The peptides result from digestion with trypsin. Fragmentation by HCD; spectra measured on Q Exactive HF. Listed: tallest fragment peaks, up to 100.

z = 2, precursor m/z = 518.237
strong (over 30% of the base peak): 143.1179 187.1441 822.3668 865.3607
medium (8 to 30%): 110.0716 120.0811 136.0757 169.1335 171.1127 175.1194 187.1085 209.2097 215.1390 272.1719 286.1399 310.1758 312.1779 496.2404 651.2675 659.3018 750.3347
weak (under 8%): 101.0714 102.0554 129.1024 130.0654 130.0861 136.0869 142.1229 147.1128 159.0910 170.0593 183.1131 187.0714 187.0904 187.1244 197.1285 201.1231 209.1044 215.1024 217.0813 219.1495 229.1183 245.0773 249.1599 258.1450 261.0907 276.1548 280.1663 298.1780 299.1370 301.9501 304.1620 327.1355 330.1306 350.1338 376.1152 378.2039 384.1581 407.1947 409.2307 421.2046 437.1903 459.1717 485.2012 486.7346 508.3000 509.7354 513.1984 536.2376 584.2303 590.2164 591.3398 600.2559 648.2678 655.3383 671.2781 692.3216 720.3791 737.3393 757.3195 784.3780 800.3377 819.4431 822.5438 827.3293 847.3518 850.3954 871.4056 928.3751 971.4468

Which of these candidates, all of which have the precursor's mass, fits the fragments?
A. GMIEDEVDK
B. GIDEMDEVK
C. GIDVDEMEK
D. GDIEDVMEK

The answer is C, GIDVDEMEK. Matching the b and y ions to the spectrum gives 1 for A, 5 for B, 9 for C and 5 for D.

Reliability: 99%
Peak labels: 102.0554 is E immonium; 129.1024 is y_1-H2O; 130.0861 is y_1-NH3; 143.1179 is a_2; 147.1128 is y_1; 171.1127 is b_2; 258.1450 is a_3; 276.1548 is y_2; 286.1399 is b_3; 330.1306 is int. DVD; 376.1152 is int. DEM; 407.1947 is y_3; 459.1717 is int. DVDE; 536.2376 is y_4; 651.2675 is y_5; 750.3347 is y_6; 847.3518 is y_7-H2O; 865.3607 is y_7
Likely co-fragmented peptide: TLYYGEYK, charge 2, m/z 518.75; its peaks: 215.1390 is b_2; 310.1758 is y_2; 378.2039 is b_3; 496.2404 is y_4; 659.3018 is y_5; 822.3668 is y_6